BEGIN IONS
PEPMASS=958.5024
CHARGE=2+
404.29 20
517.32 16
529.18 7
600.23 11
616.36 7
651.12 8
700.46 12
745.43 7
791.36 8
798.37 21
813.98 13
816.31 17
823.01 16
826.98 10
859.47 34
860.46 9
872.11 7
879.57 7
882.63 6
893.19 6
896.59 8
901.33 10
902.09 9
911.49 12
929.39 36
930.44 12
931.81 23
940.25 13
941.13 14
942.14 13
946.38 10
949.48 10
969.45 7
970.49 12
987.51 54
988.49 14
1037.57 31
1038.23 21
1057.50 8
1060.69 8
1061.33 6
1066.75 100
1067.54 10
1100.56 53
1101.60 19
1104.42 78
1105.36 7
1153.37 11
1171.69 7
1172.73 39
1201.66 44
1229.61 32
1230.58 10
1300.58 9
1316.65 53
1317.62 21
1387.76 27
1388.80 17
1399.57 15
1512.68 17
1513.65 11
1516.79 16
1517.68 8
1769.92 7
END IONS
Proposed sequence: TGLQEASEIQNEVISAVK, secure, 99%
Mods: none
Elemental formula: C81H138N22O31
Explained intensity: 57%
Bonds covered: 14 of 17
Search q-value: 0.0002
Observed mass: 1914.990 Da
Annotated peaks: y4 404.29, y5 517.32, y6 616.36, y7 745.43, y8 859.47, y9 987.51, y10 1100.56, y11 1229.61, y12 1316.65, y13 1387.76, y14 1516.79, y15^2 823.01, y16^2 879.57, b5 529.18, b6 600.23, b8 816.31, b9 929.39, b10 1057.50, b11 1171.69, b12 1300.58, b13 1399.57, b14 1512.68, b17 1769.92, y9-H2O 969.45, y9-NH3 970.49, y15-H2O^2 813.98, b8-H2O 798.37, b9-H2O 911.49, prec-H2O^2 949.48, y8 iso1 860.46, b9 iso1 930.44, y9 iso1 988.49, y10 iso1 1101.60, y11 iso1 1230.58, y12 iso1 1317.62, y13 iso1 1388.80, b14 iso1 1513.65, y14 iso1 1517.68

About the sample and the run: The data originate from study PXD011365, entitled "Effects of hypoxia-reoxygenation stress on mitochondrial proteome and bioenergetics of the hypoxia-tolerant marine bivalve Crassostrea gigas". In terms of species, the sample is from Magallana gigas. Sample details: material: gill mitochondria; extract: phosphoprotein-enriched mitochondrial proteins. Digested with trypsin. Low-resolution MS/MS; allow 0.5 m/z on fragment masses.